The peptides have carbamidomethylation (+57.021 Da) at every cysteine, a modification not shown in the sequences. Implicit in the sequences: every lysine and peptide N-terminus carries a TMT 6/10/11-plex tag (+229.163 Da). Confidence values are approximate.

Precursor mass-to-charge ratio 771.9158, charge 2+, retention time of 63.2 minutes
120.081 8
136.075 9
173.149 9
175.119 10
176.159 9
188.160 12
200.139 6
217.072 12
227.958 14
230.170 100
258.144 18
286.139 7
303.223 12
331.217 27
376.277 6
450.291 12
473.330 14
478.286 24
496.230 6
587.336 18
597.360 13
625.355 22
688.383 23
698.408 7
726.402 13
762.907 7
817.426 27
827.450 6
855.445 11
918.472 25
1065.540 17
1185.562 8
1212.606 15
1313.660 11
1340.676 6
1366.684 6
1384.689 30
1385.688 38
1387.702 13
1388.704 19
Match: TFFTETGN(-17.03)GK (confidence 70%)
Annotation:
120.081 8 imm(F)
136.075 9 ?
173.149 9 ?
175.119 10 ?
176.159 9 ?
188.160 12 ?
200.139 6 ?
217.072 12 ?
227.958 14 ?
230.170 100 cleaved tag
258.144 18 ?
286.139 7 ?
303.223 12 a1
331.217 27 b1
376.277 6 y1
450.291 12 a2
473.330 14 ?
478.286 24 b2
496.230 6 ?
587.336 18 y4
597.360 13 a3
625.355 22 b3
688.383 23 y5
698.408 7 a4
726.402 13 b4
762.907 7 precursor-H2O(2+)
817.426 27 y6
827.450 6 a5
855.445 11 b5
918.472 25 y7
1065.540 17 y8
1185.562 8 ?
1212.606 15 y9
1313.660 11 ?
1340.676 6 ?
1366.684 6 ?
1384.689 30 ?
1385.688 38 ?
1387.702 13 ?
1388.704 19 ?

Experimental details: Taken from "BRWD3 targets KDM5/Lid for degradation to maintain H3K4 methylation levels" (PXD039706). Biological source: Drosophila melanogaster. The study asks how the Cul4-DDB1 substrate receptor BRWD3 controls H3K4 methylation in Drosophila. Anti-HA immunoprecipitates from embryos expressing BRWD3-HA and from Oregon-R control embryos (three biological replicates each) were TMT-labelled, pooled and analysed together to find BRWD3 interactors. Experimental condition: material: embryos; time: 18-24 h after egg laying; extract: anti-HA immunoprecipitation; mixed conditions: BRWD3-HA IP and Oregon-R control IP, 3 replicates each. Protease: trypsin. The fragmentation method was HCD, and the measurements were made on Orbitrap Fusion.